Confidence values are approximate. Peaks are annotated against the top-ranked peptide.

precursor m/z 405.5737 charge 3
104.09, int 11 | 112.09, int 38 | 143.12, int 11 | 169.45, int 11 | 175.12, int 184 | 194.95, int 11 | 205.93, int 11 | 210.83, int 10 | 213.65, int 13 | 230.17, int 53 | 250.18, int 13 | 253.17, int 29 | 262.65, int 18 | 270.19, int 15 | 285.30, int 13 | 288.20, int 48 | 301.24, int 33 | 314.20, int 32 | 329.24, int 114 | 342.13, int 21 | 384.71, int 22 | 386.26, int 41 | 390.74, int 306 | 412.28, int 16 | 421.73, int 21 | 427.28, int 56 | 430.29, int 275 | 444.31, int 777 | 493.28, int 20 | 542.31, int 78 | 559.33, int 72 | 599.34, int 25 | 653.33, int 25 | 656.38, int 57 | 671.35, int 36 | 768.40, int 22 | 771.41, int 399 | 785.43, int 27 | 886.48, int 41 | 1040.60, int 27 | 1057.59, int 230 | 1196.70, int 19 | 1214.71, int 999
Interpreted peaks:
  175.12 y1+
  444.31 y3+
  559.33 y4+
  785.43 y6+
  886.48 y7+
  329.24 b1+
  430.29 b2+
  656.38 b4+
  771.41 b5+
  1040.60 b7+
  314.20 y2-NH3+
  427.28 y3-NH3+
  542.31 y4-NH3+
  671.35 y5-NH3+
  768.40 y6-NH3+
  384.71 y6-NH3++
  412.28 b2-H2O+
  301.24 a1+
  1214.71 p+
  270.19 int LR
  342.13 int PED
  112.09 immonium R-NH3
  230.17 tag ion
Plausible peptides:
1. [TMT6plex]-VTPEDLRR	almost certain
Elemental formula: C49[13C]4H92N15[15N]O16; Calculated mass: 1213.6982 Da; Explained intensity: 79%; Bond coverage: 5 of 7; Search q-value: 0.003; Source protein: Interleukin-1 receptor accessory protein (Il1rap, Q61730); Residues: 321-328; Measured neutral mass: 1213.699 Da; Order taken from the database: P3-E4, L6-R7

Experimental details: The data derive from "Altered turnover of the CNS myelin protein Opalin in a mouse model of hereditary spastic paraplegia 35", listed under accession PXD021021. The origin of the sample is Mus musculus. The sample: material: brain myelin; mixed conditions: wild type and FA2H knockout at 6, 13 and 17 months. Enzyme: trypsin. Data were collected on LTQ Orbitrap Velos. Multiply charged fragments may be listed at their singly charged m/z, since the data were charge-deconvoluted.